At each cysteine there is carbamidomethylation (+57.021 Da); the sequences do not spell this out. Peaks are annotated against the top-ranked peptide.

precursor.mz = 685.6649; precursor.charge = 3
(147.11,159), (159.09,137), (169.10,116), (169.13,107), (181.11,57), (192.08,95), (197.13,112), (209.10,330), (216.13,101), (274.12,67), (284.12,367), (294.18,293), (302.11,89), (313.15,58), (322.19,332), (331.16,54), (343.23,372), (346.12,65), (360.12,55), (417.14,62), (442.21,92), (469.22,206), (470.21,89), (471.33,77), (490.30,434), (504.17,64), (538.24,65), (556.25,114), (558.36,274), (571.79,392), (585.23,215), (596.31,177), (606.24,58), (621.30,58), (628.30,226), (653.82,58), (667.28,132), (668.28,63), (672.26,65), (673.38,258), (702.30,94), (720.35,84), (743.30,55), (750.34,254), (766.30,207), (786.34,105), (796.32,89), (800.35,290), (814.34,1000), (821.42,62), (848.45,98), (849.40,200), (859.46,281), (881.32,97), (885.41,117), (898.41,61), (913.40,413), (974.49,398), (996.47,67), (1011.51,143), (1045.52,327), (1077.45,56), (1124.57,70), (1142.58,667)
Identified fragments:
y1 147.11
y3 343.23
y4 471.33
y5 558.36
y6 673.38
y7 859.46
y8 974.49
y9 1045.52
y10 1142.58
y10²⁺ 571.79
b2 209.10
b3 322.19
b4 469.22
b5 556.25
b7 814.34
b8 913.40
y10-H2O 1124.57
b5-H2O 538.24
b6-CH4SO 621.30
b6-H2O 667.28
b7-CH4SO 750.34
b7-H2O 796.32
b8-CH4SO 849.40
a2 181.11
a7 786.34
a8 885.41
internal PA 169.10
internal VP-CO 169.13
internal VP 197.13
internal SK 216.13
internal DW-CO 274.12
internal PAD 284.12
internal DW 302.11
internal DSK-H2O 313.15
internal DSK 331.16
internal SEE 346.12
internal DWD 417.14
internal DWDS 504.17
internal PADWD 585.23
internal PADWDS 672.26
imm. W 159.09
ID: AHLM[Oxidation]SEEVPADWDSKPVK
P(correct): 99%
Lower-ranked matches: n/a
Chemical formula: C90H139N23O30S; Error: -2.4 ppm; Explained intensity: 74%; Backbone bonds with an ion: 14 of 17; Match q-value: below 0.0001; From protein: Protein disulfide-isomerase (MEDL_49254, A0A8S3TYR7); Position in protein: 349-366; Species: Mytilus edulis; Precursor neutral mass: 2053.973 Da

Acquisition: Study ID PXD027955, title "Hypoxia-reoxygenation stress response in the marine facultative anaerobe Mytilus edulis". The sample derives from Mytilus edulis. The sample: material: digestive gland mitochondria; extract: phosphoprotein enrichment; treatment: normoxic control. Enzyme: trypsin. Spectra from Q Exactive.